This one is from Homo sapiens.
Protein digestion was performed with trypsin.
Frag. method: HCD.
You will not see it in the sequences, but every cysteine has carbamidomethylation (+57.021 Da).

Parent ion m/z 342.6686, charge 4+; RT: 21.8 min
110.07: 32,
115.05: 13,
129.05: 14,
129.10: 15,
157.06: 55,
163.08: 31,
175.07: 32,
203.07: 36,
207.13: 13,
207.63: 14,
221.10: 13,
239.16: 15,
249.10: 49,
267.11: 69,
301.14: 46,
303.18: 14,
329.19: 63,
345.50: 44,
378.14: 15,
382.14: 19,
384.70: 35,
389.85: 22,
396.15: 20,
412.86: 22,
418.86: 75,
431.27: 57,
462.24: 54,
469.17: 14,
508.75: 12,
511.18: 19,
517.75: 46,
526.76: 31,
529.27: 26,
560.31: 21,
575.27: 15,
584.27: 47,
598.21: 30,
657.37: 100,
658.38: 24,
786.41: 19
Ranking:
- LSDEHEPEQRK (99%)
Theoretical neutral mass: 1366.6477 Da
Error: -1.8 ppm
Matched intensity: 71%
Protein match: Lariat debranching enzyme (DBR1, Q9UK59)
Position in protein: 513-523
Taxon: Homo sapiens
Residues whose order the peaks leave open: Q9-K11
Identified fragments:
  110.07 immonium H
  129.10 y1-H2O
  175.07 internal-SD-CO
  203.07 internal-SD
  207.63 y3-NH3(2+)
  249.10 internal-EH-H2O
  267.11 internal-EH
  329.19 y5(2+)
  378.14 internal-EHE-H2O
  382.14 internal-DEH
  384.70 y6-H2O(2+)
  389.85 y9(3+)
  396.15 internal-EHE
  418.86 y10(3+)
  431.27 y3
  462.24 y7(2+)
  469.17 internal-SDEH
  511.18 internal-DEHE
  517.75 y8-H2O(2+)
  526.76 y8(2+)
  560.31 y4
  575.27 y9-H2O(2+)
  584.27 y9(2+)
  657.37 y5
  786.41 y6